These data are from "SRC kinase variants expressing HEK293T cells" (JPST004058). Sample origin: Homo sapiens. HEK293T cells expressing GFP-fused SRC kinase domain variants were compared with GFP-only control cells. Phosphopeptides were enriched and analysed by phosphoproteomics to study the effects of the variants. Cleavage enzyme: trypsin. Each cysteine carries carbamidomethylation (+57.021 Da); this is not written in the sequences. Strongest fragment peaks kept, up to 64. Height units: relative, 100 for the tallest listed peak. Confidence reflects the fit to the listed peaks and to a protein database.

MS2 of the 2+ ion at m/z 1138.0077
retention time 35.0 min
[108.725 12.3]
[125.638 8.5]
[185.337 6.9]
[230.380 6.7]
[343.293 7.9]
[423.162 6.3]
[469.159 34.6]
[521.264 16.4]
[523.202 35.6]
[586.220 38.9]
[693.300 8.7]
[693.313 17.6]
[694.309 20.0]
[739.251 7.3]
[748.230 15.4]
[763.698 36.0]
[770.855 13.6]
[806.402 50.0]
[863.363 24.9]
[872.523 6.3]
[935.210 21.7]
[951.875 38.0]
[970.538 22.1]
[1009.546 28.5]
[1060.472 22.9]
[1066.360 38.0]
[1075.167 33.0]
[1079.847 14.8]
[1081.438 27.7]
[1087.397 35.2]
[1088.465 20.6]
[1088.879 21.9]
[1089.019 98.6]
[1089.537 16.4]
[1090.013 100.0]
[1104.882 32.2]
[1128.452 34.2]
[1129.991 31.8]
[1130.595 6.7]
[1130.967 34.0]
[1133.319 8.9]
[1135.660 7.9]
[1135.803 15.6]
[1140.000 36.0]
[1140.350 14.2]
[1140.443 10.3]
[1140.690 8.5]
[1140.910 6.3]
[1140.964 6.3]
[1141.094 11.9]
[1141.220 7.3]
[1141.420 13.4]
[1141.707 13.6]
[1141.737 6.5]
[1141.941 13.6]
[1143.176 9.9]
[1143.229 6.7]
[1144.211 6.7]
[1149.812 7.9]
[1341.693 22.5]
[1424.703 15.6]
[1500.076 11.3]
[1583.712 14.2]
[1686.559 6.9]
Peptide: RAS[Phospho]QGLLSSIENSESDSSEAK
Posterior probability: 60%
Runners-up: another sequence or form (prob. 40%)
Interpreted peaks:
521.26: y5
523.20: b4
693.31: b6
806.40: b7
1089.02: precursor-H3PO4²⁺